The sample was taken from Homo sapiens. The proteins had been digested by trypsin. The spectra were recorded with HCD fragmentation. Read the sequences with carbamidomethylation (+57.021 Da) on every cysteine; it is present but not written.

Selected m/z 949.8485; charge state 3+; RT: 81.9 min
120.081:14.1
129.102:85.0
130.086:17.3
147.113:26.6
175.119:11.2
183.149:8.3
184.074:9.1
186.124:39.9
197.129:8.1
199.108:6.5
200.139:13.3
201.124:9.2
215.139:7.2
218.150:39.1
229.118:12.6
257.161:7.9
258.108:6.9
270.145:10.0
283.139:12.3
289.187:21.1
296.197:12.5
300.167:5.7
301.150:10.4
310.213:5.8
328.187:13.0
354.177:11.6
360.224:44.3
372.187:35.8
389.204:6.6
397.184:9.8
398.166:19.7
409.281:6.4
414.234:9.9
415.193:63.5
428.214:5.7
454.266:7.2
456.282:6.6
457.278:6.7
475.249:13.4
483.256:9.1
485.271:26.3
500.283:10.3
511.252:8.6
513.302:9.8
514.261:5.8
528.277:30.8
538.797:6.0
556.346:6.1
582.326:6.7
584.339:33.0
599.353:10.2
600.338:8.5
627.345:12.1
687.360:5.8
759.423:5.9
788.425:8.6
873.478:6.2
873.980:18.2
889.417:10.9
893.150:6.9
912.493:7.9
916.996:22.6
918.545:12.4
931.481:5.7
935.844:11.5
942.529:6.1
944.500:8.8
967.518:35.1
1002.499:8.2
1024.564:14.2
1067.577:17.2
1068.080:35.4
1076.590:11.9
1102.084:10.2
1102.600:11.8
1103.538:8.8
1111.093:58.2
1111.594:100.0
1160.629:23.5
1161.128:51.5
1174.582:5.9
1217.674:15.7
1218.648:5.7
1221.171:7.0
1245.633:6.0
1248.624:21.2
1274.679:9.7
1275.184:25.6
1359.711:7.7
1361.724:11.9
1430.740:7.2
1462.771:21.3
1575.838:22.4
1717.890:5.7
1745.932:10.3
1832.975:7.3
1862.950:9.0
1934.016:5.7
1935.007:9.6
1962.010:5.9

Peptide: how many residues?
The peptide is 29 residues long.

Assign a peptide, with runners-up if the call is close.
[+43.0058]-AGKDLVSSLTSGLLTIGDRFGGALDAAAK
Confidence: 0.99

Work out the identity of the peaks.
{"y1": 147.113, "y2": 218.150, "y3": 289.187, "y4": 360.224, "y5": 475.249, "y11": 1076.590, "y11++": 538.797, "y13": 1248.624, "y14": 1361.724, "y15": 1462.771, "y16": 1575.838, "y16++": 788.425, "y18": 1745.932, "y18++": 873.478, "y19": 1832.975, "y19++": 916.996, "y20": 1934.016, "y20++": 967.518, "y22++": 1067.577, "y23++": 1111.093, "y24++": 1160.629, "y26++": 1274.679, "b3": 300.167, "b4": 415.193, "b5": 528.277, "b6": 627.345, "y1-H2O": 129.102, "y1-NH3": 130.086, "y2-H2O": 200.139, "y2-NH3": 201.124, "y12-NH3": 1174.582, "y23-H2O++": 1102.084, "b3-NH3": 283.139, "b4-H2O": 397.184, "b4-NH3": 398.166, "b5-NH3": 511.252, "a5": 500.283, "a6": 599.353, "internal GK": 186.124, "internal LT-H2O": 197.129, "internal LT": 215.139, "internal DL": 229.118, "internal DAA": 258.108, "internal GKD": 301.150, "internal DLV": 328.187, "internal SSLT": 389.204, "internal GKDL": 414.234, "internal KDLV": 456.282, "F immonium": 120.081, "y22++ iso1": 1068.080, "y23++ iso1": 1111.594, "y24++ iso1": 1161.128, "y26++ iso1": 1275.184, "y20 iso1": 1935.007}

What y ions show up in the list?
y1, y2, y3, y4, y5, y11, y13, y14, y15, y16, y18, y19, y20, y22, y23, y24 and y26.

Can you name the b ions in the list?
b3, b4, b5 and b6.

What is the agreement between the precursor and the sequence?
With a calculated m/z of 949.8452, the error comes to +3.5 ppm.